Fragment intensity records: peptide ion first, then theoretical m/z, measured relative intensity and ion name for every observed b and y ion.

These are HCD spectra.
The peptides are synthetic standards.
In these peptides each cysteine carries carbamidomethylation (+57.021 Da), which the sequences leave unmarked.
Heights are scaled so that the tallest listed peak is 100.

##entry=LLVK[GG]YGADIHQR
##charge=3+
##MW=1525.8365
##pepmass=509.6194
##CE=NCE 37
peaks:
1201.607, 5% (y(9))
959.469, 100% (y(8))
796.406, 87% (y(7))
739.385, 11% (y(6))
668.347, 22% (y(5))
650.841, 4% (y(10)++)
601.307, 14% (y(9)++)
553.320, 42% (y(4))
480.238, 14% (y(8)++)
440.236, 39% (y(3))
398.707, 11% (y(7)++)
370.196, 6% (y(6)++)
334.677, 4% (y(5)++)
303.178, 24% (y(2))
277.164, 11% (y(4)++)
227.175, 30% (b(2))
220.622, 17% (y(3)++)
175.119, 15% (y(1))
//

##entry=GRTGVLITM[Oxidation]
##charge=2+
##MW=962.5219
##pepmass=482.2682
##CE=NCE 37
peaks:
798.483, 9% (b(8))
697.436, 39% (b(7))
584.352, 100% (b(6))
471.267, 30% (b(5))
399.745, 2% (b(8)++)
380.185, 1% (y(3))
372.199, 4% (b(4))
315.178, 2% (b(3))
267.101, 87% (y(2))
214.130, 5% (b(2))
166.053, 93% (y(1))
//

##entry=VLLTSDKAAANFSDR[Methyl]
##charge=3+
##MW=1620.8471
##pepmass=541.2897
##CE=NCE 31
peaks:
1195.570, 5% (y(11))
1108.538, 4% (y(10))
993.511, 5% (y(9))
865.416, 44% (y(8))
828.483, 1% (b(8))
794.379, 38% (y(7))
761.897, 19% (y(14)++)
723.342, 26% (y(6))
705.355, 100% (y(13)++)
652.305, 16% (y(5))
648.813, 66% (y(12)++)
616.338, 7% (b(12)++)
598.289, 29% (y(11)++)
554.773, 10% (y(10)++)
538.262, 13% (y(4))
497.259, 14% (y(9)++)
391.194, 12% (y(3))
326.244, 4% (b(3))
304.162, 3% (y(2))
213.160, 47% (b(2))
189.135, 12% (y(1))
//

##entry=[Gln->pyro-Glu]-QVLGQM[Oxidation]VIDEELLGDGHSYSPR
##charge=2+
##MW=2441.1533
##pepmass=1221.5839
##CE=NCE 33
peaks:
1786.861, 7% (y(16))
1687.792, 20% (y(15))
1574.708, 32% (y(14))
1459.681, 17% (y(13))
1330.639, 13% (y(12))
1201.596, 19% (y(11))
1112.529, 1% (b(10))
1088.512, 29% (y(10))
1059.992, 2% (y(19)++)
1031.481, 2% (y(18)++)
975.428, 58% (y(9))
918.406, 13% (y(8))
893.934, 2% (y(16)++)
868.460, 7% (b(8))
844.400, 2% (y(15)++)
803.379, 64% (y(7))
755.376, 23% (b(7))
746.358, 8% (y(6))
665.823, 1% (y(12)++)
656.307, 100% (b(6))
609.299, 29% (y(5))
522.267, 14% (y(4))
509.272, 44% (b(5))
381.213, 14% (b(4))
359.204, 23% (y(3))
324.192, 23% (b(3))
272.172, 26% (y(2))
175.119, 8% (y(1))
//

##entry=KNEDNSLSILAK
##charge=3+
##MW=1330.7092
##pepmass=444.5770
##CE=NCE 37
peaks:
801.374, 2% (b(7))
731.466, 2% (y(7))
688.290, 21% (b(6))
644.434, 11% (y(6))
601.258, 20% (b(5))
531.350, 88% (y(5))
487.215, 31% (b(4))
444.318, 31% (y(4))
372.188, 14% (b(3))
344.648, 3% (b(6)++)
331.234, 79% (y(3))
301.132, 2% (b(5)++)
243.145, 10% (b(2))
218.150, 100% (y(2))
147.113, 70% (y(1))
//

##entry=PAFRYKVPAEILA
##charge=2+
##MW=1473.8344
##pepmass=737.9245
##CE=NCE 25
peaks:
1272.710, 2% (b(11))
1159.626, 5% (b(10))
1030.583, 2% (b(9))
862.493, 29% (b(7))
763.425, 5% (b(6))
712.424, 3% (y(7))
693.401, 79% (b(12)++)
636.859, 100% (b(11)++)
635.330, 2% (b(5))
613.356, 19% (y(6))
580.317, 27% (b(10)++)
516.303, 1% (y(5))
515.795, 3% (b(9)++)
472.267, 2% (b(4))
316.223, 2% (y(3))
203.139, 5% (y(2))
169.097, 5% (b(2))
//

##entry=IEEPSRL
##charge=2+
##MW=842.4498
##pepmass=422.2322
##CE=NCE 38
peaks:
730.373, 48% (y(6))
712.362, 9% (b(6))
601.330, 40% (y(5))
472.288, 100% (y(4))
375.235, 9% (y(3))
288.203, 11% (y(2))
243.134, 32% (b(2))
236.648, 13% (y(4)++)
132.102, 33% (y(1))
//

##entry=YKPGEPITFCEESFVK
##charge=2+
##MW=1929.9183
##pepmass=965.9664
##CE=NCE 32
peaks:
1639.767, 47% (y(14))
1542.714, 13% (y(13))
1356.650, 100% (y(11))
1259.598, 10% (y(10))
1146.514, 53% (y(9))
1045.466, 32% (y(8))
898.398, 20% (y(7))
884.435, 11% (y(15)++)
820.387, 94% (y(14)++)
738.367, 7% (y(6))
678.829, 27% (y(11)++)
609.324, 13% (y(5))
575.282, 8% (b(5))
480.282, 16% (y(4))
393.250, 9% (y(3))
292.166, 35% (b(2))
246.181, 19% (y(2))
147.113, 22% (y(1))
//